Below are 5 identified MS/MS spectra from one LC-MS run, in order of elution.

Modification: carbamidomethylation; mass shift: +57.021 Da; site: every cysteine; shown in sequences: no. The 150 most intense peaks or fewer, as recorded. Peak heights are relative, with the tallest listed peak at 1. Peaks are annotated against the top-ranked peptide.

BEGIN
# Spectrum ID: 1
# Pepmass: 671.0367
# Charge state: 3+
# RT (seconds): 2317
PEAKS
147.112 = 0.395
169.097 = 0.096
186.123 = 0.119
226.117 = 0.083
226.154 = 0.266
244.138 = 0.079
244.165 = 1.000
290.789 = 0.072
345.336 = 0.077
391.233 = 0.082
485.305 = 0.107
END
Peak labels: 147.112 [y1 +K] | 244.165 [y2 +P] | 391.233 [y3 +F] | 186.123 [b2 +KG] | 485.305 [b5 +SVI] | 226.154 [y2-H2O] | 169.097 [b2-NH3]
Interpretation: KGSVISVGQKEHEQIFPK, probability 90%
Formula: C90H147N25O27

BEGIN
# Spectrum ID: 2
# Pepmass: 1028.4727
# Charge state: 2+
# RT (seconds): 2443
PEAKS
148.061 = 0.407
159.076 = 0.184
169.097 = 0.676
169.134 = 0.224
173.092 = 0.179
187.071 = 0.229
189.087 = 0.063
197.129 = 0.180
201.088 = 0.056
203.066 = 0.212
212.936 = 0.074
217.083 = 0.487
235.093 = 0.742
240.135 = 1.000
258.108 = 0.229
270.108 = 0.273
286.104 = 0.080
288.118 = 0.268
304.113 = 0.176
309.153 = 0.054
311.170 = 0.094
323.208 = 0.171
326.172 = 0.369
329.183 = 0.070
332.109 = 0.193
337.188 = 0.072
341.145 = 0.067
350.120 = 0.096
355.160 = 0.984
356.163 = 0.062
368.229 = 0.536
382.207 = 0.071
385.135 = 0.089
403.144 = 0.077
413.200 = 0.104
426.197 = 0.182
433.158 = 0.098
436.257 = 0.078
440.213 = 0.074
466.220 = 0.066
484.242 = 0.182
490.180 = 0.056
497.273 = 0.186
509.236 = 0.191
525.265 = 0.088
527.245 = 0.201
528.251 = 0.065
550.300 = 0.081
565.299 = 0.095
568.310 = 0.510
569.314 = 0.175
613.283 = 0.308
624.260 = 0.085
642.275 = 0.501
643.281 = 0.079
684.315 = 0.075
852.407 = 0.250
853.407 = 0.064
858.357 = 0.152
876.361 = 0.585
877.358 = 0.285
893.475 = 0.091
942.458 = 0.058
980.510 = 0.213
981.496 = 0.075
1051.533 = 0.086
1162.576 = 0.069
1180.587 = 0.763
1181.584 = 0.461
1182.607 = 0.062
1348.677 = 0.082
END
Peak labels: 148.061 [y1 +E] | 235.093 [y2 +S] | 350.120 [y3 +D] | 876.361 [y9] | 201.088 [b2 +AE] | 329.183 [b3 +K] | 497.273 [b5 +PA] | 568.310 [b6 +A] | 893.475 [b9 +PVE] | 980.510 [b10 +S] | 1180.587 [b12 +AE] | 1348.677 [b14 +PA] | 217.083 [y2-H2O] | 332.109 [y3-H2O] | 433.158 [y4-H2O] | 858.357 [y9-H2O] | 311.170 [b3-H2O] | 550.300 [b6-H2O] | 1162.576 [b12-H2O] | 173.092 [a2] | 240.135 [int. PAA] | 258.108 [int. AAD] | 270.108 [int. ESA-H2O] | 286.104 [int. TDS-H2O] | 288.118 [int. ESA] | 304.113 [int. TDS] | 326.172 [int. PVE] | 337.188 [int. PAAP] | 355.160 [int. PAAD] | 368.229 [int. KPAA] | 403.144 [int. DATD] | 426.197 [int. PAADA] | 436.257 [int. PAAPV] | 484.242 [int. PVESA] | 527.245 [int. PAADAT] | 565.299 [int. PAAPVE] | 613.283 [int. PVESAE] | 356.163 [int. PAAD iso1] | 528.251 [int. PAADAT iso1] | 569.314 [b6 iso1] | 877.358 [y9 iso1] | 1181.584 [b12 iso1]
Interpretation: AEKPAAPVESAEPAADATDSE, probability 99%
Formula: C85H134N22O37

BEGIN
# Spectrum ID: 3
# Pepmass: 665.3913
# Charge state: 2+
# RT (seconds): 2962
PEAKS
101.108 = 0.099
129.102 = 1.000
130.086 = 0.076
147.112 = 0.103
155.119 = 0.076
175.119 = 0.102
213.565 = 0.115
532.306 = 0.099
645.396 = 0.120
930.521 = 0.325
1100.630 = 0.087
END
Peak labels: 147.112 [y1 +K] | 532.306 [y6] | 645.396 [y7 +I] | 930.521 [y10 +GID] | 1100.630 [y12 +AV] | 129.102 [y1-H2O] | 130.086 [y1-NH3] | 101.108 [a1]
Interpretation: KTAVGIDIGGTGIK, probability 90%
Formula: C58H104N16O19

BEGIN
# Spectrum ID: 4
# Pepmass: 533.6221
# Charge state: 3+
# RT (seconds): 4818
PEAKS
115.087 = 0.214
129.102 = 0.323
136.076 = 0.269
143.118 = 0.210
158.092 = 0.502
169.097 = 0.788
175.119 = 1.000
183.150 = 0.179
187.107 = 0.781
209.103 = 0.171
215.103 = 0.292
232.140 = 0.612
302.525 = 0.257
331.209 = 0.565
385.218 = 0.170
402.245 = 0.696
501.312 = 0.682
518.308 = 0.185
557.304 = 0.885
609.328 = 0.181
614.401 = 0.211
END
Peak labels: 175.119 [y1 +R] | 331.209 [y3 +GV] | 402.245 [y4 +A] | 501.312 [y5 +V] | 614.401 [y6 +I] | 215.103 [b2 +VD] | 158.092 [y1-NH3] | 385.218 [y4-NH3] | 187.107 [a2]
Interpretation: VDDAGRLEEIVAGVR, probability 90%
Formula: C67H115N21O24

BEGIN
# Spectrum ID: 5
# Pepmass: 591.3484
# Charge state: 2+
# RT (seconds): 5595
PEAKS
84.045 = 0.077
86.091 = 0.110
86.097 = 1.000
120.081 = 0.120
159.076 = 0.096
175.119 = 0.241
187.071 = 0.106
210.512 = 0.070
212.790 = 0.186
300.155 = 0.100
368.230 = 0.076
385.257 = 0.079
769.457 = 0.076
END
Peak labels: 175.119 [y1 +R] | 385.257 [y3 +PL] | 769.457 [y7] | 187.071 [b2 +DA] | 300.155 [b3 +I] | 368.230 [y3-NH3] | 159.076 [a2] | 84.045 [imm. E-H2O] | 86.097 [imm. L/I]
Interpretation: DAILEAALPLR, probability 99%
Formula: C53H92N14O16

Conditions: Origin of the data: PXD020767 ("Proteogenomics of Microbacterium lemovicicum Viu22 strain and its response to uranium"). The specimen is from Microbacterium sp. LEw-1055. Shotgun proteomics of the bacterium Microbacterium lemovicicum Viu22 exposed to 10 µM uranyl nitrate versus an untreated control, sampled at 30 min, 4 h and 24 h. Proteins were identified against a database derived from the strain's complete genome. Experimental condition: strain: Viu22. The protease here was trypsin. Tandem mass spectra were obtained on Q Exactive HF.